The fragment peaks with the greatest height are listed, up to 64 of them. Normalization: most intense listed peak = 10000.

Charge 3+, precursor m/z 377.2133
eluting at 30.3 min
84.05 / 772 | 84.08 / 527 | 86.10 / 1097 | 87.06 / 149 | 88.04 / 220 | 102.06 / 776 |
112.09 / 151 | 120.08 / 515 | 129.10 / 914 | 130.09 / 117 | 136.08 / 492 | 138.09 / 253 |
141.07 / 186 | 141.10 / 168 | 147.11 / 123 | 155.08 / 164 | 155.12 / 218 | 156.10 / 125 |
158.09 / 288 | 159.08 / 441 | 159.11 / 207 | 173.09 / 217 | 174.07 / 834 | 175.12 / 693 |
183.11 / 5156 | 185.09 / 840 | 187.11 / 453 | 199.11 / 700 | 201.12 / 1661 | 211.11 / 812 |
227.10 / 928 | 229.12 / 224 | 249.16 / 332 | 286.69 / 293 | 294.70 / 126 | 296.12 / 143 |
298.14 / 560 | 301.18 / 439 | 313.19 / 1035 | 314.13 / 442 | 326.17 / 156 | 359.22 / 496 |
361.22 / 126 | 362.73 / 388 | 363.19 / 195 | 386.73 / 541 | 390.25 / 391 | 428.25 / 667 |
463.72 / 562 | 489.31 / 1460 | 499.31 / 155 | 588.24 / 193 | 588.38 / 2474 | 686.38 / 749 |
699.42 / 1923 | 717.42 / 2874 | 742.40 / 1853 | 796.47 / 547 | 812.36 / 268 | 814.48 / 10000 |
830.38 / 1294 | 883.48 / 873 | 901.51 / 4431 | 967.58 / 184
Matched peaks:
* 84.05 = immonium E-H2O
* 84.08 = immonium K-NH3
* 102.06 = a1
* 112.09 = immonium R-NH3
* 129.10 = y1-H2O
* 130.09 = y1-NH3
* 147.11 = y1
* 159.11 = int(VS-CO)
* 185.09 = int(SP)
* 187.11 = int(VS)
* 199.11 = int(PE-CO)
* 201.12 = a2
* 211.11 = b2-H2O
* 227.10 = int(PE)
* 229.12 = b2
* 294.70 = y5(2+)
* 296.12 = int(SPE-H2O)
* 298.14 = b3-H2O
* 301.18 = y8(3+)
* 314.13 = int(SPE)
* 326.17 = int(PEV)
* 359.22 = y6(2+)
* 390.25 = y3
* 489.31 = y4
* 588.38 = y5
* 699.42 = y6-H2O
* 717.42 = y6
* 796.47 = y7-H2O
* 814.48 = y7
* 901.51 = y8
Top candidate: EVSPEVVRSK
Match confidence: almost certain
PTMs: none | Chemical formula: C48H84N14O17 | Theoretical neutral mass: 1128.6139 Da | Error: +3.7 ppm | Intensity explained: 63% | Bond coverage: 7 of 9 | From protein: Zinc finger CCCH domain-containing protein 13 (ZC3H13, Q5T200) | Position in protein: 196-205 | Protein's organism: Homo sapiens | Order not fixed by the main ion series: E1-V2, R8-S9

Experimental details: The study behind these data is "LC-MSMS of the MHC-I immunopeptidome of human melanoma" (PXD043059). Material from Homo sapiens was analysed. Conditions of this sample: extract: MHC class I immunoprecipitated peptides. Note that the peptides were measured with no protease digestion. Data were collected on orbitrap.